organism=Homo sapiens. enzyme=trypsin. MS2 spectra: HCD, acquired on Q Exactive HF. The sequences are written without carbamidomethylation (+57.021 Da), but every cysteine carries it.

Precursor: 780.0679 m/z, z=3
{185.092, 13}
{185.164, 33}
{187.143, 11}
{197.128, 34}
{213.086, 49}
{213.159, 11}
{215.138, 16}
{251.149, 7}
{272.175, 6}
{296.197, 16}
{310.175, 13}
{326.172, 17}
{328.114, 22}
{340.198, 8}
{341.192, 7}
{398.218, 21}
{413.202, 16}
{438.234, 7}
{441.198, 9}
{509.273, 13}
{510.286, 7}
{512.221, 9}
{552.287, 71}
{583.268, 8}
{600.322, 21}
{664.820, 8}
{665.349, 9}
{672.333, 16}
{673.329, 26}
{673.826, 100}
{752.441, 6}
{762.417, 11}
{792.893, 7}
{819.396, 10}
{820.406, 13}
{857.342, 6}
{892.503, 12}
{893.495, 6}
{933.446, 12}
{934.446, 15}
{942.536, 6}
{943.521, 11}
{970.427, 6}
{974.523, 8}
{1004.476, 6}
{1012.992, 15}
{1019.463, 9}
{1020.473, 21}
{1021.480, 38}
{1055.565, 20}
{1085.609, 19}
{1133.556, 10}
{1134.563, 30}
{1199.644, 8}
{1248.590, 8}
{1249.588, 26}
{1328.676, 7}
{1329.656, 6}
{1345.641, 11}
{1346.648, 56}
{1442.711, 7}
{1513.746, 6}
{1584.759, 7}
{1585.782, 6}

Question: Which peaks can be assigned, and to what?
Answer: 341.192 y3 +KGH | 552.287 y5 +PN | 892.503 y8 +LNI | 1055.565 y9 +Y | 1328.676 y11 +CI | 1442.711 y12 +N | 1513.746 y13 +A | 792.893 y14++ +A | 1012.992 y18++ | 215.138 b2 +LT | 438.234 y8-NH3++ | 1004.476 y18-NH3++ | 197.128 b2-H2O | 296.197 b3-H2O | 187.143 a2 | 328.114 int. PDD | 340.198 int. PNK | 413.202 int. TVPD | 441.198 int. PDDI | 583.268 int. PDDIAA

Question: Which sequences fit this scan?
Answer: LTVPDDIAANCIYLNIPNKGH
Confidence: confident

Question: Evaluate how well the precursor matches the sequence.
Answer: Theory gives m/z 780.0668; the error is then +1.3 ppm.

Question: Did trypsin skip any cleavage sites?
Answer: It contains 1, located after K19.

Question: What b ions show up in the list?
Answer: b2.